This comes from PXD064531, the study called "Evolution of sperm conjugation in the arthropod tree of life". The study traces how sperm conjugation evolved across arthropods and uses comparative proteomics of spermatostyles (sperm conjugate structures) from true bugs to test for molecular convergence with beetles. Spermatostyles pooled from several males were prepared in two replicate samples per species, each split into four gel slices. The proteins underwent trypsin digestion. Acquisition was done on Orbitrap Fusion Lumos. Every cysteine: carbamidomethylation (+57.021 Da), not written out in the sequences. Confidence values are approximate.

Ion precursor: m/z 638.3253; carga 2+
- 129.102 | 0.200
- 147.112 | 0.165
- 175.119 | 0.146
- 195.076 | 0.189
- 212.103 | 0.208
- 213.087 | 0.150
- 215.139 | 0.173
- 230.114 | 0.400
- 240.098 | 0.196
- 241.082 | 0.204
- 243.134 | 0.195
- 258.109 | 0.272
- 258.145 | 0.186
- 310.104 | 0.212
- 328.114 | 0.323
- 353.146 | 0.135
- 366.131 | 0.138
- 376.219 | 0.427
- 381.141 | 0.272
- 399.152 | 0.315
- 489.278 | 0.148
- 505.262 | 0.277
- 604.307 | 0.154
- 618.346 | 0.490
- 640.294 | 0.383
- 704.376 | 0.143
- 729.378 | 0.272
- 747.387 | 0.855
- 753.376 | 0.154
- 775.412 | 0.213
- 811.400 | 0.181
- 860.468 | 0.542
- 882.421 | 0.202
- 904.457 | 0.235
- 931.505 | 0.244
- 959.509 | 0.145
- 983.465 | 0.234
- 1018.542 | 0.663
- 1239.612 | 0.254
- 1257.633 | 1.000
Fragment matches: 129.10 = y1-H2O | 147.11 = y1 | 215.14 = int(LE-CO) | 230.11 = a2 | 240.10 = b2-H2O | 241.08 = b2-NH3 | 243.13 = int(LE) | 258.11 = b2 | 258.15 = y2-NH3 | 328.11 = b3-NH3 | 376.22 = y3 | 399.15 = b4-NH3 | 505.26 = y4 | 618.35 = y5 | 640.29 = b6-H2O | 729.38 = y6-H2O | 747.39 = y6 | 753.38 = b7-H2O | 860.47 = y7 | 882.42 = b8-H2O | 931.51 = y8 | 983.47 = b9-H2O | 1018.54 = y9
Putative peptide: QESALELETQK - near certain
Modifications: none; Elemental formula: C53H90N14O22; Mass error: +0.5 ppm; Explained intensity: 65%; Cleavages seen: 8 of 10; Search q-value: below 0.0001; Neutral mass: 1274.636 Da; Residues whose order the peaks leave open: Q1-E2, T9-Q10